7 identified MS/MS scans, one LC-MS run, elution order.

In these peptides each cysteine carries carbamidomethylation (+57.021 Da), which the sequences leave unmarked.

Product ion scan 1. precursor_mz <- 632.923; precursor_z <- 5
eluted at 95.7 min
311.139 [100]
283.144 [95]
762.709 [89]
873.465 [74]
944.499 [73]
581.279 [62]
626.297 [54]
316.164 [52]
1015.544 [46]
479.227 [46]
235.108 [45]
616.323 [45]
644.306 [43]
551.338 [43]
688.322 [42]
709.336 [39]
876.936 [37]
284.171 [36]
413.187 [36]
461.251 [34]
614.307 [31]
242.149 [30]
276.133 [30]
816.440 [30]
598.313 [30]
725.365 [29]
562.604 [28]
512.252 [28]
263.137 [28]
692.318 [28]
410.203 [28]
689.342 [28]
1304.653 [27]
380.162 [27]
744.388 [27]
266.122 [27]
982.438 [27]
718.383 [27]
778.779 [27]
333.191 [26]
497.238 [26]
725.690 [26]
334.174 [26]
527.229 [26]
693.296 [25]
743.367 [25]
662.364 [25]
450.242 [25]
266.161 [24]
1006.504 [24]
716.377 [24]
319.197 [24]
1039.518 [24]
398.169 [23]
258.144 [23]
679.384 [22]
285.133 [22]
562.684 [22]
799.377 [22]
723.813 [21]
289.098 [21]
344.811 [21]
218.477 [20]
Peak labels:
- y2, 284.17
- y5, 551.34
- y6, 679.38
- y7, 816.44
- y8, 873.47
- y9, 944.50
- y10, 1015.54
- y14^2, 744.39
- y16^2, 876.94
- y19^3, 725.69
- b2, 311.14
- b3, 410.20
- b4, 497.24
- b5, 644.31
- b6, 743.37
- b22^2, 1304.65
- y2-H2O, 266.16
- y6-NH3, 662.36
- b4-H2O, 479.23
- b5-H2O, 626.30
- b6-H2O, 725.37
- a2, 283.14
- int SF, 235.11
- int IQ, 242.15
- int HQ, 266.12
- int QF, 276.13
- int FH, 285.13
- int CQ, 289.10
- int FVS-H2O, 316.16
- int FVS, 334.17
- int HQAL, 450.24
ID: YFVSFVIQFQFHQALCQAAGHQGPLHK selected as M+2
ID confidence: 99%
Competing matches: n/a
Explained intensity: 55%

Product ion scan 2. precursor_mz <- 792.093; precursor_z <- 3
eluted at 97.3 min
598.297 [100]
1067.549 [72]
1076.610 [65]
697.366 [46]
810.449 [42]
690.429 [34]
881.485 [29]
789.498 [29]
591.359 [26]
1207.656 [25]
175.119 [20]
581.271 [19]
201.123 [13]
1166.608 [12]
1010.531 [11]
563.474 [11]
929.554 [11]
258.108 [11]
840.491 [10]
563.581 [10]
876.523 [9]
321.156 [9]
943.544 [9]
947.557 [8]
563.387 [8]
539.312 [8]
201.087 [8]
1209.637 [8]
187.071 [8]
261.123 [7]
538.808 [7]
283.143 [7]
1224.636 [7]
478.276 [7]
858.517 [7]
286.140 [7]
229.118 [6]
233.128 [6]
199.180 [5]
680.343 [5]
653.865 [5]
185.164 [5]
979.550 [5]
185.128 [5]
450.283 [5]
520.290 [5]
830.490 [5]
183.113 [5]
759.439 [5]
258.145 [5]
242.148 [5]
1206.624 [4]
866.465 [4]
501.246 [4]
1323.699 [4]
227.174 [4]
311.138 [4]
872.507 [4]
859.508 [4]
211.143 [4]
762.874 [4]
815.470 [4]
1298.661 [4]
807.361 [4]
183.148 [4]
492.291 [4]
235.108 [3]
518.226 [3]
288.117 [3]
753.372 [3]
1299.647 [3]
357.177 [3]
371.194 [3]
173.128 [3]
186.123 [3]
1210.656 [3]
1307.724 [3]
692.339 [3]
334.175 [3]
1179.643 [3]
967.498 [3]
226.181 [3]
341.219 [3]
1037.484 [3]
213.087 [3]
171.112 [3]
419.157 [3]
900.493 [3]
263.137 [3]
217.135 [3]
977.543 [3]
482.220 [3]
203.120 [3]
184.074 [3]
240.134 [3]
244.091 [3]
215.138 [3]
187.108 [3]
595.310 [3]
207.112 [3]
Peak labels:
- y1, 175.12
- y3, 501.25
- y4, 598.30
- y5, 697.37
- y6, 810.45
- y7, 881.49
- y8, 1010.53
- y9, 1067.55
- y10, 1166.61
- b3, 341.22
- b4, 478.28
- b5, 591.36
- b6, 690.43
- b7, 789.50
- b8, 876.52
- b9, 947.56
- b10, 1076.61
- b10^2, 538.81
- b11, 1207.66
- b12^2, 653.87
- y2-NH3, 321.16
- y4-NH3, 581.27
- y5-NH3, 680.34
- b8-H2O, 858.52
- b8-NH3, 859.51
- b9-H2O, 929.55
- a2, 185.16
- a4, 450.28
- int AL, 185.13
- int GE, 187.07
- int VS, 187.11
- int AE, 201.09
- int PY-CO, 233.13
- int VSA-H2O, 240.13
- int LQ, 242.15
- int GEA, 258.11
- int VSA, 258.15
- int PY, 261.12
- int VGE, 286.14
- int SAE, 288.12
- int VGEA, 357.18
- int GEAL, 371.19
- int SAEM, 419.16
- int LQHL, 492.29
- b10^2+i, 539.31
ID: VLQHLVVSAEMVGEALVPYYR selected as M+1
ID confidence: 99%
Competing matches: n/a
Explained intensity: 74%

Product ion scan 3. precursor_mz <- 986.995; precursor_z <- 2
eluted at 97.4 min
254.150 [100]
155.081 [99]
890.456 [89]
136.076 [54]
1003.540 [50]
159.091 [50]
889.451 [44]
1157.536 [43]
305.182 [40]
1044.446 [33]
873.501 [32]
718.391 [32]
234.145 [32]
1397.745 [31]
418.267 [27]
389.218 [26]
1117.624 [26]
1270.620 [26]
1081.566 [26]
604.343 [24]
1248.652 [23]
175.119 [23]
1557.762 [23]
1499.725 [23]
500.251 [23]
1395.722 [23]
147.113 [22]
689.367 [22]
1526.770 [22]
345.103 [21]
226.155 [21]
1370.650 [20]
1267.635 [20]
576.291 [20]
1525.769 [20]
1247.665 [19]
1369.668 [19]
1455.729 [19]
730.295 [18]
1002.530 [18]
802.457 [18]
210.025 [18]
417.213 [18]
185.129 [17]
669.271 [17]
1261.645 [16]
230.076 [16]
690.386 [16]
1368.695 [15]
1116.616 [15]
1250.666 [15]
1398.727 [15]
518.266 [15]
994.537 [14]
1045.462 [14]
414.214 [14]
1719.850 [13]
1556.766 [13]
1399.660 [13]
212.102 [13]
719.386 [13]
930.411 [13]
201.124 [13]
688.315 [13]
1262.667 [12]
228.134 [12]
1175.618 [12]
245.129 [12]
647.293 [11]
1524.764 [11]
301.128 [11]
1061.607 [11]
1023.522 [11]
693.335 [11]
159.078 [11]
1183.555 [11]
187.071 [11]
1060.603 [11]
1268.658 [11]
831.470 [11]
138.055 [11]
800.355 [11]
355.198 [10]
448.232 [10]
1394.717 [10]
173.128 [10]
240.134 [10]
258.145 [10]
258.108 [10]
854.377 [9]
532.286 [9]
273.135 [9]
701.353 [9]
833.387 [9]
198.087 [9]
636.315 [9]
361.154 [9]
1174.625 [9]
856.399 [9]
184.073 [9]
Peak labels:
- y1, 147.11
- y2, 234.15
- y3, 305.18
- y4, 418.27
- y5, 604.34
- y6, 718.39
- y7, 831.47
- y8, 994.54
- y9, 1081.57
- y10, 1267.64
- y11, 1368.70
- y12, 1455.73
- y13, 1556.77
- y14, 1719.85
- b2, 155.08
- b3, 254.15
- b4, 417.21
- b5, 518.27
- y6-NH3, 701.35
- y9-H2O^2, 532.29
- b5-H2O, 500.25
- a3, 226.16
- a4, 389.22
- int LNW, 414.21
- imm. Y, 136.08
- imm. W, 159.09
- y13+i, 1557.76
ID: PGVYTSTWSYLNWIASK
ID confidence: 99%
Competing matches: n/a
Explained intensity: 38%

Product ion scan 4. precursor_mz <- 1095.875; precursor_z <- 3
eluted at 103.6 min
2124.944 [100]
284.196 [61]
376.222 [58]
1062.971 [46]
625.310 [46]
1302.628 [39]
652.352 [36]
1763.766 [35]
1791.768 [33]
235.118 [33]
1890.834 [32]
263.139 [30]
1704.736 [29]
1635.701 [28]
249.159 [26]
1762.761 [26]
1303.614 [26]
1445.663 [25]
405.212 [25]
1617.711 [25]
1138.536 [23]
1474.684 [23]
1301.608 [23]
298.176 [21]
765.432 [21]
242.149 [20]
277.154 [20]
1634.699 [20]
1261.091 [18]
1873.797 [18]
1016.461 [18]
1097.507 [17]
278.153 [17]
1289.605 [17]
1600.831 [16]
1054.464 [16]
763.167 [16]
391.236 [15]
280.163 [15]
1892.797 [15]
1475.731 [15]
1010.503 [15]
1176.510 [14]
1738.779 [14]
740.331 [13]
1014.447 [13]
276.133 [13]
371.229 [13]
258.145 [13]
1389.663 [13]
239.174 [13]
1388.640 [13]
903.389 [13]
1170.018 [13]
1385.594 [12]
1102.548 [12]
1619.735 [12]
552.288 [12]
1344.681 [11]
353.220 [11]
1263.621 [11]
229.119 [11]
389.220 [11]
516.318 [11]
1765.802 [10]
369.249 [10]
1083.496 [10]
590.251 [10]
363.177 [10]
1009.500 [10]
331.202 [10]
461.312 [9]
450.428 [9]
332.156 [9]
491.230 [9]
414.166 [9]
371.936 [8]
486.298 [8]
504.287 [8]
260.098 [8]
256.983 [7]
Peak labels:
- y4, 625.31
- y5, 740.33
- y6, 903.39
- y8, 1176.51
- y9, 1289.61
- y11, 1474.68
- y12, 1634.70
- y13, 1762.76
- y14, 1890.83
- y15^2, 1014.45
- y16, 2124.94
- y16^2, 1062.97
- y20^2, 1261.09
- b3, 376.22
- y12-NH3, 1617.71
- y14-NH3, 1873.80
- y16-NH3^2, 1054.46
- y22-H2O^2, 1389.66
- int PSL-H2O, 280.16
- int PSL, 298.18
- int PHQ, 363.18
- int LQF, 389.22
- int YLQ, 405.21
- y12+i, 1635.70
- y13+i, 1763.77
ID: IVYLQFPSLVPHQQCGQLCLYDWYTR selected as M+1
ID confidence: 98%
Competing matches: n/a
Explained intensity: 41%

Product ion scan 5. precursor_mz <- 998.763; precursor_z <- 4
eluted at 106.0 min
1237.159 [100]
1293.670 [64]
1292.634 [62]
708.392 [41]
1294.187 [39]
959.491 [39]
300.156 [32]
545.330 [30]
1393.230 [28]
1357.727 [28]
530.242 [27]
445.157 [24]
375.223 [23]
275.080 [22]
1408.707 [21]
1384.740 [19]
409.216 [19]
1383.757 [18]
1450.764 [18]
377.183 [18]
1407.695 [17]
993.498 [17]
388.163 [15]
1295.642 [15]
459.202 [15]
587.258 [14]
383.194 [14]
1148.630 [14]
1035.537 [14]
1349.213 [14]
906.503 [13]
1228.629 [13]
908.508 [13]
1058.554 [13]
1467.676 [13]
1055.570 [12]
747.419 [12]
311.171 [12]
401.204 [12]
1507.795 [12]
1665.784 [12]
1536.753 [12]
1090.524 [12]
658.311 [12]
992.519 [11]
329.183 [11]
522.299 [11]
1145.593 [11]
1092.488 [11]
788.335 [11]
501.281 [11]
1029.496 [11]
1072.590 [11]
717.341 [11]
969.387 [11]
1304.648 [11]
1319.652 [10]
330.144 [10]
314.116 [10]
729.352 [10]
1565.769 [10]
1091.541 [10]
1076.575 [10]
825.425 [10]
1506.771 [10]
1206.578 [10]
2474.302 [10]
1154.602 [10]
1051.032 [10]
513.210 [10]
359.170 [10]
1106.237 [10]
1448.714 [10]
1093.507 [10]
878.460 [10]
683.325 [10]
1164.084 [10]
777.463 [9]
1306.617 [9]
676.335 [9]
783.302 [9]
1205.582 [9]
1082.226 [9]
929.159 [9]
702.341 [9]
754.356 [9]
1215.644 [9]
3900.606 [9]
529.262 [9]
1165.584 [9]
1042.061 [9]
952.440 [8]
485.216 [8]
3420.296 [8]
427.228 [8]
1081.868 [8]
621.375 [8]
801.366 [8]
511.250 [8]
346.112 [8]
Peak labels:
- y3, 375.22
- y5, 545.33
- y6, 708.39
- y8, 908.51
- y9, 1055.57
- y12, 1383.76
- y19^2, 1076.58
- y22^2, 1237.16
- y23^2, 1293.67
- y24^2, 1357.73
- y25^2, 1393.23
- y25^3, 929.16
- y31^3, 1154.60
- b3, 300.16
- b4, 401.20
- b5, 529.26
- b6, 676.34
- b10, 1092.49
- b11, 1205.58
- y22-NH3^2, 1228.63
- y24-NH3^2, 1349.21
- y25-NH3^2, 1384.74
- b4-H2O, 383.19
- b5-H2O, 511.25
- b6-H2O, 658.31
- b7-H2O, 729.35
- b8-NH3, 801.37
- b24-NH3^2, 1295.64
- int VTQ-H2O, 311.17
- int VTQ, 329.18
- int TQF-H2O, 359.17
- int TQF, 377.18
- int CNL, 388.16
- int NLAQ, 427.23
- int ACNL, 459.20
- b11+i, 1206.58
ID: AEVTQFAACNLAQIPSHAVMVRPDTNIFTVYGLLDK selected as M+2
ID confidence: 90%
Competing matches: n/a
Explained intensity: 44%

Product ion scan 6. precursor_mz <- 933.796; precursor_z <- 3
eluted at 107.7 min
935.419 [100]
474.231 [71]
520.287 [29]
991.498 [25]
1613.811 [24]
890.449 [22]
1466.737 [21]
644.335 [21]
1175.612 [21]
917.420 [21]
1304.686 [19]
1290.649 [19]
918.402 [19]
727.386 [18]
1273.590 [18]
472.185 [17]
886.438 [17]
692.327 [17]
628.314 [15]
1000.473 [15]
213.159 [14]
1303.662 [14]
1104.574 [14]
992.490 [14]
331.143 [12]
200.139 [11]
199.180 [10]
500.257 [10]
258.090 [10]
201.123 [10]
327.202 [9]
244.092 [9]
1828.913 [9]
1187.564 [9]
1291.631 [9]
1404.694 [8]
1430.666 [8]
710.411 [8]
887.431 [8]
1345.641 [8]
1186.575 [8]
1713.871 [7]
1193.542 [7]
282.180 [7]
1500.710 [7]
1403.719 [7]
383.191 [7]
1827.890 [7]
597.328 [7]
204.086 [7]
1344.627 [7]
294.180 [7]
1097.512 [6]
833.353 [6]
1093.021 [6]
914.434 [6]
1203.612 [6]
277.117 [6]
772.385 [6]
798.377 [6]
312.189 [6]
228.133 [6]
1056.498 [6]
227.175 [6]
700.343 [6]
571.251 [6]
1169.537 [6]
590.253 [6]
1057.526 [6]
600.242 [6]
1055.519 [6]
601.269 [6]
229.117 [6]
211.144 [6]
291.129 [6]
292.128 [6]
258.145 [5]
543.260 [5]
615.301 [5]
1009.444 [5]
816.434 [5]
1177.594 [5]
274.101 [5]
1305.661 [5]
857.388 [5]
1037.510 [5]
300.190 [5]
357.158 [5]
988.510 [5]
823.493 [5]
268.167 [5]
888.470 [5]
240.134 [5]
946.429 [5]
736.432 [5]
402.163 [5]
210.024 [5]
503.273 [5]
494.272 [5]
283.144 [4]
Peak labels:
- y4, 500.26
- y5, 628.31
- y6, 727.39
- y7, 890.45
- y8, 991.50
- y9, 1104.57
- y10, 1175.61
- y11, 1303.66
- y12, 1466.74
- y13, 1613.81
- y15, 1827.89
- b2, 213.16
- b3, 300.19
- b3-H2O, 282.18
- int SAD, 274.10
- int PCV, 357.16
- int SADQ, 402.16
- int PCVD, 472.19
- int PCVDV, 571.25
ID: VISADQPCVDVFYQALTYVQTSHR selected as M+2
ID confidence: 99%
Competing matches: n/a
Explained intensity: 24%

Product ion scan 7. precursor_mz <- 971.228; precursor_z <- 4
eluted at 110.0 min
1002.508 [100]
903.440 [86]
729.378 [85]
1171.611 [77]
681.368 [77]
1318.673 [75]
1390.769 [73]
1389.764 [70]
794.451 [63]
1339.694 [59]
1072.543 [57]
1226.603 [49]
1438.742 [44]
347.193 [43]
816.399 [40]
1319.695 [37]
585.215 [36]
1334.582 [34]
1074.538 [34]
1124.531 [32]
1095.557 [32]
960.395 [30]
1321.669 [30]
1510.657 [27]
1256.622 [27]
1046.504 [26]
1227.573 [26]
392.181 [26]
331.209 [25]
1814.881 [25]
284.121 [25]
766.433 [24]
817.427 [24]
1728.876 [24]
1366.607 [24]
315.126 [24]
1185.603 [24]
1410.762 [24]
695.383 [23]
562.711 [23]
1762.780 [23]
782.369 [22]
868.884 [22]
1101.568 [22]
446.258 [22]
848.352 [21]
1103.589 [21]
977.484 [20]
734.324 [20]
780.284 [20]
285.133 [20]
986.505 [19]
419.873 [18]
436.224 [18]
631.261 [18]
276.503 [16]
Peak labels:
- y3, 347.19
- y4, 446.26
- y7, 729.38
- y8, 816.40
- y9, 903.44
- y10, 1002.51
- y11, 1101.57
- b6, 681.37
- b7, 794.45
- b9, 1072.54
- b10, 1171.61
- b11, 1318.67
- int PDA, 284.12
- int GEQ, 315.13
- int IYD, 392.18
ID: HGYPLIIYDVFPDACKEFLDAGEQVVSSPADVAEK selected as M+2
ID confidence: 90%
Competing matches: n/a
Explained intensity: 41%

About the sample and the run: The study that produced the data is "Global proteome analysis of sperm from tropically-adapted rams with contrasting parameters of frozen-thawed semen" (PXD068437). Taxonomy: Ovis aries. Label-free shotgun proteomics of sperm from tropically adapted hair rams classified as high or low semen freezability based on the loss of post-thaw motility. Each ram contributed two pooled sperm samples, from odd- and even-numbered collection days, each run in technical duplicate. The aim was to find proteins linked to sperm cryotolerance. Recorded for this sample: strain: hair sheep. The proteins underwent trypsin digestion. Note that the instrument was Q Exactive Plus.